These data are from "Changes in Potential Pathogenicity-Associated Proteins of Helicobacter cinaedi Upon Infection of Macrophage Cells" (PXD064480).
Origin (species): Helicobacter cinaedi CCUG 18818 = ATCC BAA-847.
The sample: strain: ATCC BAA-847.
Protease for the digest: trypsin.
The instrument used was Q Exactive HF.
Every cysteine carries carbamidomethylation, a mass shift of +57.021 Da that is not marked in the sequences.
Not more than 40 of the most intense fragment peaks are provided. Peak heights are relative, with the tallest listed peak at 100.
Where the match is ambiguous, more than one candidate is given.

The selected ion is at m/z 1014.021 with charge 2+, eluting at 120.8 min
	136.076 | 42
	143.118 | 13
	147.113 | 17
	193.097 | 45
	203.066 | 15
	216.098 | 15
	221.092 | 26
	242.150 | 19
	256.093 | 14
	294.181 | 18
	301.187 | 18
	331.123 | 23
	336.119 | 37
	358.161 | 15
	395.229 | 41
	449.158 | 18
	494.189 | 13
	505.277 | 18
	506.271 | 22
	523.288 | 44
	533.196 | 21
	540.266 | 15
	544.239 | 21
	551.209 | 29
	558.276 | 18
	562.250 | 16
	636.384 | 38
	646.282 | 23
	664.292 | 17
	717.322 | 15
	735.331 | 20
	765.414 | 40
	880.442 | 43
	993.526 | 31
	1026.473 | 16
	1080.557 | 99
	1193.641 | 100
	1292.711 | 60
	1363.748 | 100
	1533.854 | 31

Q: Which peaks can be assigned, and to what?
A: 1193.64 is y10 | 1363.75 is y12 | 1080.56 is y9 | 1292.71 is y11 | 193.10 is a2 | 523.29 is y4 | 880.44 is y7 | 136.08 is imm. Y | 395.23 is y3 | 765.41 is y6 | 336.12 is b3 | 1533.85 is y14 | 993.53 is y8 | 551.21 is b6 | 221.09 is b2 | 331.12 is int DSAG | 646.28 is b7-H2O | 533.20 is b6-H2O | 735.33 is b8 | 242.15 is int LQ | 505.28 is y4-H2O | 294.18 is y2 | 664.29 is b7 | 147.11 is y1 | 717.32 is b8-H2O | 216.10 is int SAG | 203.07 is int DS | 358.16 is int LDE | 494.19 is b5

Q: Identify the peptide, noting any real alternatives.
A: GYDSAGIAVLSLDELQTFK
Probability: 99%

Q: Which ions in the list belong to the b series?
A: b2, b3, b5, b6, b7 and b8.